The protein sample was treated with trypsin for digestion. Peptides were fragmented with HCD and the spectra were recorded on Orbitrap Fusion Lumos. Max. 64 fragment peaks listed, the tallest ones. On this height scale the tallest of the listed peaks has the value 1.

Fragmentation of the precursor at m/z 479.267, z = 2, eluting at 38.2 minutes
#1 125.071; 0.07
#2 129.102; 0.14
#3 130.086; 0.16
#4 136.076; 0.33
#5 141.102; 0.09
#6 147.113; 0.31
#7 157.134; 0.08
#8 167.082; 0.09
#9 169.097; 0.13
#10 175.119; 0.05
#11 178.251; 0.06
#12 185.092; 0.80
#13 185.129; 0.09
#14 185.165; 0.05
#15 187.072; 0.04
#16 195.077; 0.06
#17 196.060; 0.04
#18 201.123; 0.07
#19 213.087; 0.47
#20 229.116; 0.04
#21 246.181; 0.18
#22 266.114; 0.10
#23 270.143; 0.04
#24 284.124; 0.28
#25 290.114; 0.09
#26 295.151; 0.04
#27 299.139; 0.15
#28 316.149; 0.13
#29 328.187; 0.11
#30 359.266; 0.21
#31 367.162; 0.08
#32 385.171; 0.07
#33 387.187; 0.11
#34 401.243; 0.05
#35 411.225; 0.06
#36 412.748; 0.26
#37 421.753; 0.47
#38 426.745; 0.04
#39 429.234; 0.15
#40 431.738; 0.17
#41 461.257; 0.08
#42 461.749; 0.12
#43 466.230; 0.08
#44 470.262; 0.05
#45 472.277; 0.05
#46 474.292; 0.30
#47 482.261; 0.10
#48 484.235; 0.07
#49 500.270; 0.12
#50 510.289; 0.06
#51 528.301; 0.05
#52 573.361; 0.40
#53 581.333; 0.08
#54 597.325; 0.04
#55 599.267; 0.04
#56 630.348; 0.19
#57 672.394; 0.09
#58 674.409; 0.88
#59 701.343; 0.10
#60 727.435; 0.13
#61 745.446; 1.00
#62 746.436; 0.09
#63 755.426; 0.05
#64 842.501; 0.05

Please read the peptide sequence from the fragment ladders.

Converting the precursor at m/z 479.267 (2+) to neutral mass gives 956.519 Da.

For the y series, read from the C-terminus and start from water plus a proton (19.018):
y1 147.113: +128.095 = K
y2 246.181: +99.068 = V
y3 359.266: +113.085 = L/I
y4 474.292: +115.026 = D
y5 573.361: +99.069 = V
y6 674.409: +101.048 = T
y7 745.446: +71.037 = A
y8 842.501: +97.055 = P
End of the y ladder to MH+: 115.03 = D

The b series goes from the N-terminus, and its starting value is a proton (1.007):
b2 213.087: +212.080 = perhaps D + P (order unknown)
b3 284.124: +71.037 = A
b4 385.171: +101.047 = T
b6 599.267: +214.096 = perhaps D + V (order unknown)
Gap between the last b ion and the whole peptide (MH+, less water): 340.25 = a gap (residues unknown)

It matches DPATVDLVK, which is 956.518 Da by calculation. The ladders do not distinguish L from I.

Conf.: confident, 99%
Peaks accounted for:
147.113 y1
246.181 y2
359.266 y3
474.292 y4
573.361 y5
674.409 y6
745.446 y7
842.501 y8
421.753 y8^2
213.087 b2
284.124 b3
385.171 b4
599.267 b6
129.102 y1-18
130.086 y1-17
727.435 y7-18
412.748 y8-18^2
195.077 b2-18
266.114 b3-18
367.162 b4-18
466.230 b5-18
185.092 a2
470.262 p-18^2
141.102 int(PA-28)
169.097 int(PA)
201.123 int(TV)
270.143 int(PAT)
316.149 int(TVD)
328.187 int(VDL)
387.187 int(ATVD)
429.234 int(TVDL)
597.325 int(PATVDL)